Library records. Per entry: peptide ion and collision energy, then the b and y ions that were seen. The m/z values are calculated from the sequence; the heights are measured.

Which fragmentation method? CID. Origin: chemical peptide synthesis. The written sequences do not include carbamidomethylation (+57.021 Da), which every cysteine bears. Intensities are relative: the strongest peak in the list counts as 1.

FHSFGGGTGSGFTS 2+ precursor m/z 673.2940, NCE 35
m/z 207.098 intensidad 0.05 [y2]
m/z 285.135 intensidad 0.07 [b2]
m/z 354.166 intensidad 0.02 [y3]
m/z 372.167 intensidad 0.03 [b3]
m/z 396.177 intensidad 0.01 [b8^2+]
m/z 411.187 intensidad 0.02 [y4]
m/z 424.688 intensidad 0.02 [b9^2+]
m/z 468.204 intensidad 0.02 [b10^2+]
m/z 496.715 intensidad 0.03 [b11^2+]
m/z 498.219 intensidad 0.04 [y5]
m/z 519.235 intensidad 0.05 [b4]
m/z 555.241 intensidad 0.11 [y6]
m/z 570.249 intensidad 0.15 [b12^2+]
m/z 576.257 intensidad 0.07 [b5]
m/z 599.760 intensidad 0.04 [y13^2+]
m/z 620.773 intensidad 1.00 [b13^2+]
m/z 633.278 intensidad 0.08 [b6]
m/z 656.289 intensidad 0.29 [y7]
m/z 690.299 intensidad 0.03 [b7]
m/z 713.310 intensidad 0.03 [y8]
m/z 770.332 intensidad 0.05 [y9]
m/z 791.347 intensidad 0.13 [b8]
m/z 827.353 intensidad 0.07 [y10]
m/z 848.369 intensidad 0.07 [b9]
m/z 935.401 intensidad 0.11 [b10]
m/z 974.421 intensidad 0.04 [y11]
m/z 992.422 intensidad 0.10 [b11]
m/z 1061.453 intensidad 0.02 [y12]
m/z 1139.490 intensidad 0.35 [b12]

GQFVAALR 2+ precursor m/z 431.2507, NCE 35
m/z 175.119 intensidad 0.27 [y1]
m/z 186.087 intensidad 0.45 [b2]
m/z 288.203 intensidad 0.40 [y2]
m/z 333.156 intensidad 0.41 [b3]
m/z 338.711 intensidad 0.05 [y6^2+]
m/z 359.240 intensidad 0.18 [y3]
m/z 402.740 intensidad 0.14 [y7^2+]
m/z 503.261 intensidad 0.13 [b5]
m/z 529.346 intensidad 0.50 [y5]
m/z 574.298 intensidad 0.06 [b6]
m/z 676.414 intensidad 1.00 [y6]
m/z 687.382 intensidad 0.11 [b7]

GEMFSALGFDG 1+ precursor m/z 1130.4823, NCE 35
m/z 465.180 intensidad 0.02 [b4]
m/z 508.240 intensidad 0.11 [y5]
m/z 552.212 intensidad 0.02 [b5]
m/z 579.277 intensidad 0.08 [y6]
m/z 623.249 intensidad 0.15 [b6]
m/z 666.309 intensidad 0.10 [y7]
m/z 736.333 intensidad 0.50 [b7]
m/z 793.355 intensidad 0.32 [b8]
m/z 813.378 intensidad 0.08 [y8]
m/z 940.423 intensidad 1.00 [b9]
m/z 944.418 intensidad 0.08 [y9]
m/z 1055.450 intensidad 0.59 [b10]

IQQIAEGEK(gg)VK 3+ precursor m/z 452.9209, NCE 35
m/z 147.113 intensidad 0.10 [y1]
m/z 242.150 intensidad 0.47 [b2]
m/z 244.663 intensidad 0.04 [y3^2+]
m/z 246.181 intensidad 0.32 [y2]
m/z 309.184 intensidad 0.09 [y4^2+]
m/z 337.695 intensidad 0.82 [y5^2+]
m/z 370.208 intensidad 0.44 [b3]
m/z 402.217 intensidad 0.22 [y6^2+]
m/z 437.735 intensidad 0.25 [y7^2+]
m/z 483.293 intensidad 0.89 [b4]
m/z 488.319 intensidad 0.66 [y3]
m/z 494.277 intensidad 0.17 [y8^2+]
m/z 554.330 intensidad 0.53 [b5]
m/z 556.291 intensidad 0.13 [b9^2+]
m/z 558.306 intensidad 0.68 [y9^2+]
m/z 605.825 intensidad 0.11 [b10^2+]
m/z 617.362 intensidad 0.29 [y4]
m/z 622.336 intensidad 0.75 [y10^2+]
m/z 674.383 intensidad 1.00 [y5]
m/z 683.372 intensidad 0.27 [b6]
m/z 740.394 intensidad 0.08 [b7]
m/z 803.426 intensidad 0.42 [y6]
m/z 869.436 intensidad 0.06 [b8]
m/z 874.463 intensidad 0.06 [y7]

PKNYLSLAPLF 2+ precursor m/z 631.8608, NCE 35
m/z 226.155 intensidad 0.02 [b2]
m/z 279.170 intensidad 0.05 [y2]
m/z 340.198 intensidad 0.02 [b3]
m/z 376.223 intensidad 0.59 [y3]
m/z 447.260 intensidad 0.25 [y4]
m/z 492.779 intensidad 0.05 [b9^2+]
m/z 503.261 intensidad 0.04 [b4]
m/z 549.321 intensidad 0.11 [b10^2+]
m/z 560.344 intensidad 0.06 [y5]
m/z 616.345 intensidad 0.23 [b5]
m/z 647.376 intensidad 0.06 [y6]
m/z 703.377 intensidad 0.08 [b6]
m/z 760.460 intensidad 0.03 [y7]
m/z 816.461 intensidad 0.32 [b7]
m/z 887.499 intensidad 1.00 [b8]
m/z 984.551 intensidad 0.07 [b9]
m/z 1037.567 intensidad 0.01 [y9]
m/z 1097.635 intensidad 0.06 [b10]

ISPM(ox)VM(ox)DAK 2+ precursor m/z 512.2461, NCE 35
m/z 201.123 intensidad 0.02 [b2]
m/z 218.150 intensidad 0.03 [y2]
m/z 412.188 intensidad 1.00 [y7^2+]
m/z 455.704 intensidad 0.04 [y8^2+]
m/z 480.212 intensidad 0.06 [y4]
m/z 806.342 intensidad 0.02 [b7]
m/z 823.369 intensidad 0.10 [y7]

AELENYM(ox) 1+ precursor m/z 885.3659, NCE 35
m/z 314.171 intensidad 0.03 [b3]
m/z 329.117 intensidad 0.17 [y2]
m/z 443.214 intensidad 0.33 [b4]
m/z 557.257 intensidad 0.22 [b5]
m/z 572.202 intensidad 0.14 [y4]
m/z 685.286 intensidad 0.65 [y5]
m/z 720.320 intensidad 1.00 [b6]

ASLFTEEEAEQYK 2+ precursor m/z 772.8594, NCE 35
m/z 272.160 intensidad 0.05 [b3]
m/z 310.176 intensidad 0.18 [y2]
m/z 419.229 intensidad 0.14 [b4]
m/z 438.235 intensidad 0.29 [y3]
m/z 513.225 intensidad 0.02 [y8^2+]
m/z 520.277 intensidad 0.08 [b5]
m/z 567.277 intensidad 0.73 [y4]
m/z 637.283 intensidad 0.21 [y10^2+]
m/z 638.314 intensidad 0.55 [y5]
m/z 649.319 intensidad 0.12 [b6]
m/z 693.825 intensidad 0.33 [y11^2+]
m/z 737.341 intensidad 0.09 [y12^2+]
m/z 767.357 intensidad 0.06 [y6]
m/z 778.362 intensidad 0.02 [b7]
m/z 896.400 intensidad 0.64 [y7]
m/z 907.404 intensidad 0.26 [b8]
m/z 978.441 intensidad 0.36 [b9]
m/z 1025.442 intensidad 0.62 [y8]
m/z 1107.484 intensidad 0.38 [b10]
m/z 1126.490 intensidad 1.00 [y9]
m/z 1235.543 intensidad 0.35 [b11]
m/z 1273.558 intensidad 0.42 [y10]
m/z 1398.606 intensidad 0.47 [b12]

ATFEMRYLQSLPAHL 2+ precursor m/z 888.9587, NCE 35
m/z 269.161 intensidad 0.07 [y2]
m/z 340.198 intensidad 0.02 [y3]
m/z 437.251 intensidad 0.34 [y4]
m/z 550.335 intensidad 0.03 [y5]
m/z 580.244 intensidad 0.01 [b5]
m/z 599.341 intensidad 0.02 [y10^2+]
m/z 614.295 intensidad 0.03 [b10^2+]
m/z 637.367 intensidad 0.07 [y6]
m/z 664.861 intensidad 0.06 [y11^2+]
m/z 670.837 intensidad 0.03 [b11^2+]
m/z 719.363 intensidad 0.02 [b12^2+]
m/z 729.382 intensidad 0.02 [y12^2+]
m/z 736.345 intensidad 0.04 [b6]
m/z 754.882 intensidad 0.02 [b13^2+]
m/z 765.425 intensidad 0.04 [y7]
m/z 802.916 intensidad 0.05 [y13^2+]
m/z 823.411 intensidad 0.55 [b14^2+]
m/z 853.440 intensidad 0.06 [y14^2+]
m/z 899.408 intensidad 0.02 [b7]
m/z 1012.492 intensidad 0.11 [b8]
m/z 1041.573 intensidad 0.03 [y9]
m/z 1140.551 intensidad 0.14 [b9]
m/z 1197.674 intensidad 0.02 [y10]
m/z 1227.583 intensidad 0.08 [b10]
m/z 1328.714 intensidad 0.01 [y11]
m/z 1340.667 intensidad 1.00 [b11]
m/z 1508.757 intensidad 0.20 [b13]

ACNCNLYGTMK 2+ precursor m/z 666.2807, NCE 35
m/z 232.075 intensidad 0.14 [b2]
m/z 278.153 intensidad 0.08 [y2]
m/z 346.118 intensidad 0.06 [b3]
m/z 379.201 intensidad 0.10 [y3]
m/z 436.222 intensidad 0.44 [y4]
m/z 506.149 intensidad 0.12 [b4]
m/z 550.747 intensidad 0.18 [y9^2+]
m/z 599.286 intensidad 0.54 [y5]
m/z 620.192 intensidad 0.16 [b5]
m/z 630.762 intensidad 0.30 [y10^2+]
m/z 712.370 intensidad 0.14 [y6]
m/z 733.276 intensidad 0.18 [b6]
m/z 826.413 intensidad 0.22 [y7]
m/z 896.339 intensidad 0.14 [b7]
m/z 953.360 intensidad 0.04 [b8]
m/z 986.443 intensidad 0.30 [y8]
m/z 1054.408 intensidad 0.12 [b9]
m/z 1100.486 intensidad 1.00 [y9]
m/z 1185.449 intensidad 0.10 [b10]

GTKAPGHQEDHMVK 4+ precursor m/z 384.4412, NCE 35
m/z 147.113 intensidad 0.17 [y1]
m/z 159.076 intensidad 0.17 [b2]
m/z 246.181 intensidad 0.25 [y2]
m/z 257.644 intensidad 0.50 [y4^2+]
m/z 315.157 intensidad 0.67 [y5^2+]
m/z 325.174 intensidad 0.42 [b7^2+]
m/z 341.161 intensidad 0.67 [b10^3+]
m/z 341.827 intensidad 0.50 [y8^3+]
m/z 358.208 intensidad 0.17 [b4]
m/z 360.835 intensidad 0.08 [y9^3+]
m/z 377.222 intensidad 1.00 [y3]
m/z 379.679 intensidad 0.17 [y6^2+]
m/z 393.185 intensidad 0.50 [y10^3+]
m/z 416.865 intensidad 0.92 [y11^3+]
m/z 430.528 intensidad 0.25 [b12^3+]
m/z 443.708 intensidad 0.17 [y7^2+]
m/z 453.725 intensidad 0.83 [b9^2+]
m/z 459.563 intensidad 1.00 [y12^3+]
m/z 463.551 intensidad 0.42 [b13^3+]
m/z 493.245 intensidad 0.17 [y13^3+]
m/z 511.239 intensidad 0.50 [b10^2+]
m/z 512.283 intensidad 0.50 [b6]
m/z 540.748 intensidad 0.25 [y9^2+]
m/z 579.768 intensidad 0.67 [b11^2+]
m/z 589.275 intensidad 0.50 [y10^2+]
m/z 624.793 intensidad 0.08 [y11^2+]
m/z 645.288 intensidad 0.17 [b12^2+]

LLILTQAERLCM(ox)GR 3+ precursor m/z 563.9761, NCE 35
m/z 227.175 intensidad 0.12 [b2]
m/z 340.259 intensidad 0.05 [b3]
m/z 404.699 intensidad 0.02 [y6^2+]
m/z 453.344 intensidad 0.04 [b4]
m/z 469.221 intensidad 0.03 [y7^2+]
m/z 504.739 intensidad 0.02 [y8^2+]
m/z 519.819 intensidad 0.04 [b9^2+]
m/z 539.206 intensidad 0.02 [y4]
m/z 554.391 intensidad 0.03 [b5]
m/z 619.292 intensidad 0.21 [y10^2+]
m/z 652.291 intensidad 0.01 [y5]
m/z 675.834 intensidad 0.32 [y11^2+]
m/z 732.377 intensidad 1.00 [y12^2+]
m/z 788.919 intensidad 0.05 [y13^2+]